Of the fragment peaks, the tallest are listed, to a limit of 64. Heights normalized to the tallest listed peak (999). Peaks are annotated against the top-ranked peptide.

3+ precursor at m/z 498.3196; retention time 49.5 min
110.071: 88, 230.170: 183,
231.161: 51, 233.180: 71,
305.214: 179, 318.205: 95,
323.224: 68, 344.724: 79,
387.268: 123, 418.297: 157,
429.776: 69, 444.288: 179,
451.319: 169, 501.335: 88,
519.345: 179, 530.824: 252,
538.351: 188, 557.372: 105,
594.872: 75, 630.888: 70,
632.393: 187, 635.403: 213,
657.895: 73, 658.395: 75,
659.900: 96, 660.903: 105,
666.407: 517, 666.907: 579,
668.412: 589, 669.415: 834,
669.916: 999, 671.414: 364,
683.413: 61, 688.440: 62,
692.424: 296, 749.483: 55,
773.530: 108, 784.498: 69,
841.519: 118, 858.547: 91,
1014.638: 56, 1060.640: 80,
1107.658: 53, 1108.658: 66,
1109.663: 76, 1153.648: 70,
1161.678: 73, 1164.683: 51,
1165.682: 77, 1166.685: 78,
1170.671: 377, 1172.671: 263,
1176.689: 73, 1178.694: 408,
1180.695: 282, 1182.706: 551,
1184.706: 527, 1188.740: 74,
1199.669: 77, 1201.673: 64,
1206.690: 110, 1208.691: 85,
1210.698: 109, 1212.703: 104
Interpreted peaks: b1^2 at 231.161, whole tag at 305.214, y3^2 at 318.205, b3^2 at 344.724, b5^2 at 429.776, y1 at 451.319, y2 at 538.351, b2-NH3 at 557.372, y3 at 635.403, b3-NH3 at 671.414, b3 at 688.440, y4 at 692.424, b4-NH3 at 784.498, b5-NH3 at 841.519, b5 at 858.547
Peptide call: [+304.2071]-RLNIGPSK[+304.2071] (0.99)
Mods: a TMTpro tag on the N-terminus and a TMTpro tag on K8
Share of listed intensity explained: 18%
Cleavages seen: 6 of 7
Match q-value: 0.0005
Protein match: Collagen alpha-3(VI) chain (COL6A3, P12111)
Position in protein: 1465-1472
Observed mass: 1491.937 Da

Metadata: The sample was obtained from Homo sapiens. Digestion enzyme: trypsin. The peptide ions were fragmented by HCD; the mass spectrometer was Orbitrap Exploris 480.